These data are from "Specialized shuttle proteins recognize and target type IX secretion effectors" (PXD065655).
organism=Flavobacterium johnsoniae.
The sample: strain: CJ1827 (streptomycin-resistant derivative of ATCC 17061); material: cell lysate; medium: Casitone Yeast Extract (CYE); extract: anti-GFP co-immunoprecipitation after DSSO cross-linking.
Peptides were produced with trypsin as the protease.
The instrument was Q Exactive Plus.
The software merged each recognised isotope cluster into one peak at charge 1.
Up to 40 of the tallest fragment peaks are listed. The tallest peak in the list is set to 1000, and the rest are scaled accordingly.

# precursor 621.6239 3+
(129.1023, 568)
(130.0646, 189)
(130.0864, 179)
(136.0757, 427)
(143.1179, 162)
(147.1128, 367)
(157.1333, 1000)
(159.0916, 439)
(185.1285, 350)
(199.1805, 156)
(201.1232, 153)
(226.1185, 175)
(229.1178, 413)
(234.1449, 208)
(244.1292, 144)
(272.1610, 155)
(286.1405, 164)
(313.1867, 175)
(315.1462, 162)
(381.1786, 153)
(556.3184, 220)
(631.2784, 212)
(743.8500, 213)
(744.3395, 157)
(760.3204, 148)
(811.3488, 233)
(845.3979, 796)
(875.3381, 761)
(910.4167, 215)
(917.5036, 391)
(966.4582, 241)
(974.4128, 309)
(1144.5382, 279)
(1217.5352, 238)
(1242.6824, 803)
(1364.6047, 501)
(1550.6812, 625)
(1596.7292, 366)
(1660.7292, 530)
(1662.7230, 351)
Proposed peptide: ALQWFDKVDESYM(+15.99)SK
Estimated confidence: high, 99%
PTMs: oxidation on M13 | Elemental formula: C84H123N19O27S | Intensity explained: 61% | Backbone bonds with an ion: 11 of 14 | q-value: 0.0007 | Order not fixed by the main ion series: A1-L2, D6-K7, S11-Y12
Ion assignments:
(129.1023, 568) y1-H2O
(130.0646, 189) ?
(130.0864, 179) y1-NH3
(136.0757, 427) immonium Y
(143.1179, 162) ?
(147.1128, 367) y1
(157.1333, 1000) a2
(159.0916, 439) immonium W
(185.1285, 350) b2
(199.1805, 156) ?
(201.1232, 153) ?
(226.1185, 175) ?
(229.1178, 413) ?
(234.1449, 208) y2
(244.1292, 144) internal DK
(272.1610, 155) ?
(286.1405, 164) ?
(313.1867, 175) b3
(315.1462, 162) internal QW
(381.1786, 153) y3
(556.3184, 220) ?
(631.2784, 212) y5
(743.8500, 213) ?
(744.3395, 157) b6-NH3
(760.3204, 148) y6
(811.3488, 233) y7-CH4SO
(845.3979, 796) ?
(875.3381, 761) y7
(910.4167, 215) y8-CH4SO
(917.5036, 391) ?
(966.4582, 241) ?
(974.4128, 309) y8
(1144.5382, 279) ?
(1217.5352, 238) y10
(1242.6824, 803) ?
(1364.6047, 501) y11
(1550.6812, 625) y12
(1596.7292, 366) ?
(1660.7292, 530) y13-H2O
(1662.7230, 351) ?